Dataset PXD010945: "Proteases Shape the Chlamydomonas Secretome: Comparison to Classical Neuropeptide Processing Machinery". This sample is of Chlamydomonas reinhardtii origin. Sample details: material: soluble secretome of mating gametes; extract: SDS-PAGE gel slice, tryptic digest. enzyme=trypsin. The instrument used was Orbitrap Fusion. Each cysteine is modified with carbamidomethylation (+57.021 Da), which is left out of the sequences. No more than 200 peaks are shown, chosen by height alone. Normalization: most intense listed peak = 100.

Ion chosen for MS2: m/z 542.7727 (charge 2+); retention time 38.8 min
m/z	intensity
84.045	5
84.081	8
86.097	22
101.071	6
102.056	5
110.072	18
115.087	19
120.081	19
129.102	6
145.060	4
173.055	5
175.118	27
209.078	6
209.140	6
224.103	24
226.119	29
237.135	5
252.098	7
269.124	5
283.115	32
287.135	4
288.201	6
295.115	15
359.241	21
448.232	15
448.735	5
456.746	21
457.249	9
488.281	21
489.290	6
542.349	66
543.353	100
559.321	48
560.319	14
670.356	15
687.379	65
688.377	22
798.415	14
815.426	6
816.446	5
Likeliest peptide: DGPQQAEALR, 0.99
Mods: none
Molecular formula: C44H73N15O17
Theoretical neutral mass: 1083.5309 Da
Precursor mass error: -0.0 ppm
Share of listed intensity explained: 53%
Bond coverage: 8 of 9
Observed mass: 1083.531 Da
Identified fragments: 175.118 [y1] | 288.201 [y2] | 359.241 [y3] | 488.281 [y4] | 559.321 [y5] | 687.379 [y6] | 815.426 [y7] | 456.746 [y8++] | 173.055 [b2] | 670.356 [y6-NH3] | 798.415 [y7-NH3] | 448.232 [y8-NH3++] | 252.098 [b3-H2O] | 145.060 [a2] | 226.119 [internal PQ] | 84.045 [imm(E-H2O)] | 86.097 [imm(L/I)] | 101.071 [imm(Q)] | 102.056 [imm(E)] | 448.735 [y8-NH3++ isotope] | 457.249 [y8++ isotope] | 560.319 [y5 isotope] | 688.377 [y6 isotope]